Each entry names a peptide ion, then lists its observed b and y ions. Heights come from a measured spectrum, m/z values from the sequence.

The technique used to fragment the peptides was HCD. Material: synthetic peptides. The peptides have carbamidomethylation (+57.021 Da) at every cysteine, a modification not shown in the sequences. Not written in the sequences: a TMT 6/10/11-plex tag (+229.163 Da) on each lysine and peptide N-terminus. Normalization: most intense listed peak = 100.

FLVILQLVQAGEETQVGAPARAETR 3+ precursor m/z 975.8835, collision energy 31
	(175.119, 25) y1
	(276.167, 88) y2
	(377.239, 62) b1
	(490.323, 50) b2
	(589.391, 62) b3
	(628.839, 50) y12^2+
	(693.360, 38) y13^2+
	(702.475, 50) b4
	(786.392, 12) y15^2+
	(815.559, 38) b5
	(821.911, 12) y16^2+
	(885.940, 12) y17^2+
	(935.474, 25) y18^2+
	(943.618, 50) b6
	(992.016, 25) y19^2+
	(1056.046, 50) y20^2+
	(1056.702, 25) b7
	(1112.588, 62) y21^2+
	(1155.770, 38) b8
	(1169.130, 100) y22^2+
	(1218.664, 75) y23^2+
	(1225.702, 12) b21^2+
	(1275.206, 88) y24^2+
	(1376.266, 12) b24^2+
	(1385.713, 88) y13

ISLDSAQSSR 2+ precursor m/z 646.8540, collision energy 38
	(175.119, 29) y1
	(262.151, 6) y2
	(343.254, 37) b1
	(349.183, 5) y3
	(430.286, 17) b2
	(477.242, 3) y4
	(543.370, 9) b3
	(548.279, 5) y5
	(635.311, 100) y6
	(658.397, 66) b4
	(745.429, 20) b5
	(750.338, 12) y7
	(816.466, 21) b6
	(863.422, 7) y8
	(944.525, 12) b7
	(950.454, 40) y9
	(1031.557, 4) b8

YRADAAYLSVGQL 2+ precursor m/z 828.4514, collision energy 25
	(260.160, 8) y2
	(317.182, 11) y3
	(416.250, 5) y4
	(503.282, 8) y5
	(520.772, 5) b7^2+
	(549.335, 1) b2
	(577.314, 13) b8^2+
	(616.366, 5) y6
	(620.830, 23) b9^2+
	(670.364, 34) b10^2+
	(698.875, 24) b11^2+
	(735.399, 16) b4
	(762.904, 100) b12^2+
	(779.430, 2) y7
	(806.436, 12) b5
	(877.473, 5) b6
	(921.504, 4) y9
	(1040.536, 7) b7
	(1153.620, 15) b8
	(1240.652, 8) b9
	(1339.721, 12) b10
	(1396.742, 10) b11

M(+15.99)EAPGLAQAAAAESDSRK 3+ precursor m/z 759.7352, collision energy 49
	(310.208, 49) y3^2+
	(367.722, 3) y4^2+
	(376.276, 100) y1
	(377.206, 14) b1
	(411.238, 9) y5^2+
	(506.248, 31) b2
	(532.377, 5) y2
	(577.285, 38) b3
	(619.409, 94) y3
	(731.360, 50) b5
	(734.436, 4) y4
	(821.468, 13) y5
	(844.444, 20) b6
	(915.481, 12) b7
	(950.510, 7) y6
	(1021.548, 15) y7
	(1092.585, 16) y8
	(1163.622, 17) y9
	(1234.659, 15) y10
	(1362.718, 8) y11
	(1433.755, 8) y12
	(1543.762, 4) b14
	(1700.913, 3) y15

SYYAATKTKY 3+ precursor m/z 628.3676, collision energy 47
	(317.202, 100) b1
	(480.266, 93) b2
	(499.326, 2) y4^2+
	(539.339, 36) y2
	(585.368, 5) y6^2+
	(620.887, 5) y7^2+
	(640.387, 35) y3
	(643.329, 85) b3
	(672.882, 2) b8^2+
	(714.366, 72) b4
	(785.403, 39) b5
	(886.451, 13) b6
	(1240.767, 3) y7

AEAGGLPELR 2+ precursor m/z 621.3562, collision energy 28
	(175.119, 20) y1
	(288.203, 100) y2
	(301.207, 10) b1
	(430.250, 17) b2
	(501.287, 7) b3
	(514.298, 7) y4
	(558.308, 2) b4
	(615.330, 13) b5
	(728.414, 46) b6
	(741.425, 6) y7
	(812.462, 14) y8
	(941.505, 10) y9
	(954.509, 75) b8
	(1067.593, 12) b9

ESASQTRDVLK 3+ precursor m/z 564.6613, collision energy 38
	(359.213, 21) b1
	(376.276, 100) y1
	(446.245, 16) b2
	(489.360, 85) y2
	(495.264, 21) b7^2+
	(517.282, 36) b3
	(552.778, 63) b8^2+
	(588.351, 7) y8^2+
	(588.428, 47) y3
	(602.312, 12) b9^2+
	(604.314, 37) b4
	(623.869, 9) y9^2+
	(658.854, 25) b10^2+
	(667.385, 79) y10^2+
	(703.455, 55) y4
	(833.420, 18) b6

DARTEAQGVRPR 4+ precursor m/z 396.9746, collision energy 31
	(175.119, 4) y1
	(272.172, 7) y2
	(286.671, 3) b3^2+
	(292.685, 1) y5^2+
	(345.197, 43) b1
	(356.714, 1) y6^2+
	(392.233, 11) y7^2+
	(401.716, 5) b5^2+
	(414.234, 100) y11^3+
	(416.234, 2) b2
	(437.235, 6) b6^2+
	(438.576, 1) b10^3+
	(456.754, 6) y8^2+
	(470.927, 2) b11^3+
	(501.264, 3) b7^2+
	(507.278, 11) y9^2+
	(529.775, 6) b8^2+
	(579.309, 1) b9^2+

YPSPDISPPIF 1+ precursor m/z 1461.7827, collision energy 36
	(279.170, 4) y2
	(376.223, 16) y3
	(393.234, 76) b1
	(473.276, 66) y4
	(490.286, 9) b2
	(560.308, 1) y5
	(577.318, 24) b3
	(789.398, 100) b5
	(902.482, 14) b6
	(989.514, 14) b7
	(1086.567, 2) b8

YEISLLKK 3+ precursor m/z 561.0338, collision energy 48
	(367.270, 5) y2^2+
	(376.276, 71) y1
	(393.234, 52) b1
	(423.812, 7) y3^2+
	(480.355, 5) y4^2+
	(522.276, 100) b2
	(523.871, 16) y5^2+
	(580.413, 13) y6^2+
	(635.360, 37) b3
	(644.934, 9) y7^2+
	(722.392, 58) b4
	(733.534, 10) y2
	(835.476, 29) b5
	(846.618, 15) y3
	(948.560, 14) b6
	(959.702, 4) y4
	(1046.734, 7) y5

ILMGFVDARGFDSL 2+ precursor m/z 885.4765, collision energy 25
	(219.134, 1) y2
	(343.254, 24) b1
	(456.338, 16) b2
	(587.379, 10) b3
	(616.855, 10) b9^2+
	(644.400, 3) b4
	(645.366, 2) b10^2+
	(694.352, 2) y6
	(718.900, 2) b11^2+
	(765.389, 67) y7
	(776.413, 100) b12^2+
	(791.469, 5) b5
	(819.929, 6) b13^2+
	(880.416, 3) y8
	(890.537, 6) b6
	(979.484, 3) y9
	(1005.564, 52) b7
	(1076.601, 2) b8
	(1126.553, 2) y10
	(1183.574, 9) y11
	(1314.615, 8) y12
	(1427.699, 12) y13

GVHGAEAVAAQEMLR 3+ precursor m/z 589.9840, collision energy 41
	(175.119, 39) y1
	(262.163, 74) b3^2+
	(287.192, 10) b1
	(288.203, 7) y2
	(290.674, 100) b4^2+
	(326.192, 44) b5^2+
	(386.260, 35) b2
	(390.714, 46) b6^2+
	(419.243, 6) y3
	(426.232, 23) b7^2+
	(523.319, 8) b3
	(548.286, 3) y4
	(580.340, 4) b4
	(651.378, 2) b5
	(676.345, 3) y5
	(747.382, 6) y6
	(780.420, 3) b6
	(818.419, 9) y7
	(851.457, 1) b7
	(917.487, 3) y8
	(988.524, 2) y9

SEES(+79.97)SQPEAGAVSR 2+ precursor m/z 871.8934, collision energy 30
	(175.119, 22) y1
	(262.151, 18) y2
	(317.202, 14) b1
	(361.219, 11) y3
	(432.257, 6) y4
	(446.245, 26) b2
	(489.278, 17) y5
	(560.315, 39) y6
	(575.287, 30) b3
	(786.410, 100) y8
	(914.469, 8) y9
	(957.376, 39) b6
	(1001.501, 58) y10
	(1183.472, 15) b8